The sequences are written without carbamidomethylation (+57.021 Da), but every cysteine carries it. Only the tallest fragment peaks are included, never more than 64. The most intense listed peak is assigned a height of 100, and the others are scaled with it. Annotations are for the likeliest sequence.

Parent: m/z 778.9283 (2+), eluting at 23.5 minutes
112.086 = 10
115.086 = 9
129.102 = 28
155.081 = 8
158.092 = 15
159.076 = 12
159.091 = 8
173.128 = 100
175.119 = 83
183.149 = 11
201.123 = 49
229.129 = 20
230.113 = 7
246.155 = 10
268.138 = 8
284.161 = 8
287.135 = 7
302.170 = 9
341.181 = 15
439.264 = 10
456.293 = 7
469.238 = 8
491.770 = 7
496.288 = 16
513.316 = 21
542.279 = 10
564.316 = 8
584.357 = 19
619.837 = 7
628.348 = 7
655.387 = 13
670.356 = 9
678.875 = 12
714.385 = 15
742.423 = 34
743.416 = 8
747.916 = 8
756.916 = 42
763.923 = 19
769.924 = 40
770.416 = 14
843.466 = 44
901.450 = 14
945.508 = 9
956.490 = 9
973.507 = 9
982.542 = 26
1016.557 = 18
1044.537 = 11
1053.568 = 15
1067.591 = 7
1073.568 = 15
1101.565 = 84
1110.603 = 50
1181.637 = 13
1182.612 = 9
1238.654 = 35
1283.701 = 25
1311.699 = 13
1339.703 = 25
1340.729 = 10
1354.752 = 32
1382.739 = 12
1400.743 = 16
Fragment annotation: y1 175.119; y2 246.155; y4 456.293; y5 513.316; y6 584.357; y7 655.387; y8 742.423; y9 843.466; y12²⁺ 564.316; y14²⁺ 628.348; y15²⁺ 678.875; b2 201.123; b3 302.170; b8 714.385; b11 973.507; b12 1044.537; b13 1101.565; b15 1311.699; b16 1382.739; y1-NH3 158.092; y2-NH3 229.129; y4-NH3 439.264; y5-NH3 496.288; y10-NH3 982.542; y10-NH3²⁺ 491.770; y11-NH3 1053.568; y12-NH3 1110.603; y13-NH3 1181.637; y14-NH3 1238.654; y14-NH3²⁺ 619.837; y15-NH3 1339.703; y15-NH3²⁺ 670.356; b3-H2O 284.161; b4-H2O 341.181; b6-H2O 469.238; b11-NH3 956.490; b13-H2O²⁺ 542.279; a2 173.128; a11 945.508; a13 1073.568; a15 1283.701; a16 1354.752; prec-H2O²⁺ 769.924; prec-NH3²⁺ 770.416; int. GP 155.081; int. TG 159.076; int. TGA 230.113; int. TGAG 287.135; Imm-R-NH3 112.086
Peptide matches: {"SLTGAGARTSAAGPLAR": "99%"}
PTMs: none | Calculated mass: 1555.8431 Da | Bond coverage: 11 of 16 | Measured neutral mass: 1555.842 Da | Order taken from the database: S1-L2, G4-A5, G6-R8, P14-L15

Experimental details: Recorded for this sample: run type: standard. Dissociation method: HCD. The peptides are synthetic standards.